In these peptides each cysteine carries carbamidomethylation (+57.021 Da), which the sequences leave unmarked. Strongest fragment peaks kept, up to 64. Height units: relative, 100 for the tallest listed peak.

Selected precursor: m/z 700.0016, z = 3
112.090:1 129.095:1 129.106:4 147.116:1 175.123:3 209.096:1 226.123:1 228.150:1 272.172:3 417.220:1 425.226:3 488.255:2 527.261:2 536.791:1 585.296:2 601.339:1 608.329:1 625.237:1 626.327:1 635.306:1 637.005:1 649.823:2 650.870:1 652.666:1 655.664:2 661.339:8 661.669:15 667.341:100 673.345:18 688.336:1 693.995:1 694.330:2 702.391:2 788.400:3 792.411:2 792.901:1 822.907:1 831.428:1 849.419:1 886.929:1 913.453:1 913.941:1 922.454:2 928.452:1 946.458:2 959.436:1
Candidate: RAQS(+79.97)SLCLRDETLAGGQR, strong
Formula: C80H141N30O32PS | Precursor error: +2.1 ppm | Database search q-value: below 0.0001 | Organism: Homo sapiens
Ions assigned:
112.090 1 ?
129.095 1 ?
129.106 4 ?
147.116 1 ?
175.123 3 ?
209.096 1 ?
226.123 1 ?
228.150 1 b2
272.172 3 ?
417.220 1 y4
425.226 3 b4-98
488.255 2 y5
527.261 2 ?
536.791 1 ?
585.296 2 b10-98(2+)
601.339 1 y6
608.329 1 y11(2+)
625.237 1 ?
626.327 1 ?
635.306 1 ?
637.005 1 ?
649.823 2 b11-98(2+)
650.870 1 ?
652.666 1 ?
655.664 2 ?
661.339 8 ?
661.669 15 ?
667.341 100 precursor-98(3+)
673.345 18 ?
688.336 1 y12(2+)
693.995 1 precursor-18(3+)
694.330 2 precursor-17(3+)
702.391 2 y7
788.400 3 y14(2+)
792.411 2 b14-98(2+)
792.901 1 ?
822.907 1 y15-98(2+)
831.428 1 y8
849.419 1 b16-98(2+)
886.929 1 y16-98(2+)
913.453 1 b17-98(2+)
913.941 1 ?
922.454 2 y17-98(2+)
928.452 1 y9-18
946.458 2 y9
959.436 1 ?

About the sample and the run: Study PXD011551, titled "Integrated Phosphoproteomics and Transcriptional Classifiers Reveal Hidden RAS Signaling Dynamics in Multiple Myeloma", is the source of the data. In terms of species, the sample is from Homo sapiens. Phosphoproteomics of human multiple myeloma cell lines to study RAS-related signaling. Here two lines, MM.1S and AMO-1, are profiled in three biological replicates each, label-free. Cleaved with trypsin. Instrument used: Q Exactive Plus. Fragmentation used: HCD.